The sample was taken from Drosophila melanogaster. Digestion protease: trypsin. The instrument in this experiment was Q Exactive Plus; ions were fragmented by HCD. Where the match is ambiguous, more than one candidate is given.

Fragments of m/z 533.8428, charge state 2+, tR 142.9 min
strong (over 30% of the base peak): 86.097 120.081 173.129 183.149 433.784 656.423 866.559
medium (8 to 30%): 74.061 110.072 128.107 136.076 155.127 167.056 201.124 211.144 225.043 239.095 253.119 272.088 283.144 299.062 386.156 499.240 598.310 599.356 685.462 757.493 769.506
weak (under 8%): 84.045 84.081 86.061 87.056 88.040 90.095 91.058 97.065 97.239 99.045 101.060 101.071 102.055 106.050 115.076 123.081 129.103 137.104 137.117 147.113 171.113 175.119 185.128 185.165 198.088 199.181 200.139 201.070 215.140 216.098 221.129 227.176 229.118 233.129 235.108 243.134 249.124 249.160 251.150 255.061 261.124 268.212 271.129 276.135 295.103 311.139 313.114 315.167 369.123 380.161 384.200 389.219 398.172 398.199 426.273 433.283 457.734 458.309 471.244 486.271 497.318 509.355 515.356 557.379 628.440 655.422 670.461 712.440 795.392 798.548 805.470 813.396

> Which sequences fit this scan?
SIPIFQLLK(+8)
Match probability: 99%

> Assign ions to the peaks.
84.045 → Q-NH3 immonium
86.097 → L/I immonium
101.071 → Q immonium
120.081 → F immonium
137.117 → y1-H2O
155.127 → y1
173.129 → a2
183.149 → internal IP-CO
199.181 → internal LL-CO
201.124 → b2
211.144 → internal IP
227.176 → internal LL
268.212 → y2
276.135 → internal FQ
389.219 → internal IFQ
433.784 → y7++
486.271 → internal PIFQ
509.355 → y4
599.356 → internal PIFQL
656.423 → y5
712.440 → internal PIFQLL
769.506 → y6
866.559 → y7